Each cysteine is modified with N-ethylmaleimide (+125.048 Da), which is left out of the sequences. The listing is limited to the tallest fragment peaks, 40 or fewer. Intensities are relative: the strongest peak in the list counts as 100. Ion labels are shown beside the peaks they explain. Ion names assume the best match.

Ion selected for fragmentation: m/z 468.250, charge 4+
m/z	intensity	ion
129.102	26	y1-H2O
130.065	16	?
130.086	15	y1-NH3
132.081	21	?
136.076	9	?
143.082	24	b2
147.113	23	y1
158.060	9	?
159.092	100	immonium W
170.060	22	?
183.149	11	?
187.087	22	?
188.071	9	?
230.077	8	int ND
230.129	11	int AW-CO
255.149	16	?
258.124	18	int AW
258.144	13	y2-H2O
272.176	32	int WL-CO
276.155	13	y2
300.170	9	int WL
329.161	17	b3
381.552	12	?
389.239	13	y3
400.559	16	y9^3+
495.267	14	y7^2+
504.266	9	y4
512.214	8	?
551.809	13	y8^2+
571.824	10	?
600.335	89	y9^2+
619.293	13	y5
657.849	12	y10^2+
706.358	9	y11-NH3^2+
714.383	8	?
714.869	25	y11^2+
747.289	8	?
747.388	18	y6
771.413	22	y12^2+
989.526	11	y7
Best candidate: AAWLNDPLK(+114.04)KDDIEK (prob. 95%)
Mods: a diglycine remnant of ubiquitin on K9; Theoretical neutral mass: 1868.9632 Da; Share of listed intensity explained: 76%; Cleavages seen: 13 of 14; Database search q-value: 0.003; Protein: Arrestin C-terminal-like domain-containing protein (arrd-25, Q17624); Location: 54-68; Residues whose order the peaks leave open: none

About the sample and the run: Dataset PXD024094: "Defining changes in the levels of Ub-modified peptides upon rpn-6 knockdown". The sample comes from Caenorhabditis elegans. Conditions of this sample: material: whole worms; genotype: wild type; time: day 5 of adulthood; extract: diGly (K-ε-GG) peptide enrichment; treatment: rpn-6 RNAi. Cleavage enzyme: trypsin. Mass spectrometer Q Exactive HF, fragmentation HCD.